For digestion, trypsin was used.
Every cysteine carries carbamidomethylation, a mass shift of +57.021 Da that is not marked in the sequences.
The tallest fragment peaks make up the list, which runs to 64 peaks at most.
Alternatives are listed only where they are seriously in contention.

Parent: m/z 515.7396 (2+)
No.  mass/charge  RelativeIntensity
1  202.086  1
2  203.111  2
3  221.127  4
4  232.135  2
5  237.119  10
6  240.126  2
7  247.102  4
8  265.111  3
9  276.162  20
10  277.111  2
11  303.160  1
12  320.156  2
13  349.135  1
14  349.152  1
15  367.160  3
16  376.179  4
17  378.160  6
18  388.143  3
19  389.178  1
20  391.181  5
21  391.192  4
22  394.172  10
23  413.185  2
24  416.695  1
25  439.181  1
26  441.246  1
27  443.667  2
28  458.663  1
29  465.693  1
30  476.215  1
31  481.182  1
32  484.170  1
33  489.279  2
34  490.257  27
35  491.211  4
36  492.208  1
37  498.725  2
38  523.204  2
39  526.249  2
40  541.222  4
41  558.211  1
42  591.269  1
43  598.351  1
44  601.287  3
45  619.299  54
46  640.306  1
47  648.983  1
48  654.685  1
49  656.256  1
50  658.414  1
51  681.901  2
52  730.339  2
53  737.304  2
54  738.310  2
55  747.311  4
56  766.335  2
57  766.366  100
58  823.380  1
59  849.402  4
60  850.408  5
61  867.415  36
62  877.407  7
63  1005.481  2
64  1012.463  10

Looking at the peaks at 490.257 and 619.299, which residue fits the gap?
Gap 129.042: glutamate (E), residue mass 129.043.

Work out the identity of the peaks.
276.162 [y2 +TR], 391.192 [y3 +D], 490.257 [y4 +V], 619.299 [y5 +E], 766.366 [y6 +F], 867.415 [y7 +T], 265.111 [b2 +YT], 541.222 [b4 +FE], 601.287 [y5-H2O], 849.402 [y7-H2O], 247.102 [b2-H2O], 394.172 [b3-H2O], 523.204 [b4-H2O], 737.304 [b6-H2O], 237.119 [a2], 378.160 [int. TFE], 491.211 [int. FEVD]

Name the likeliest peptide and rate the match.
YTFEVDTR (prob. 0.99)

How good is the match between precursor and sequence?
The m/z should be 515.7456 in theory, so the error is -11.7 ppm.

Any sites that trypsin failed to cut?
No, none.

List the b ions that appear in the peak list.
b2 and b4.

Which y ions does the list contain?
y2, y3, y4, y5, y6 and y7.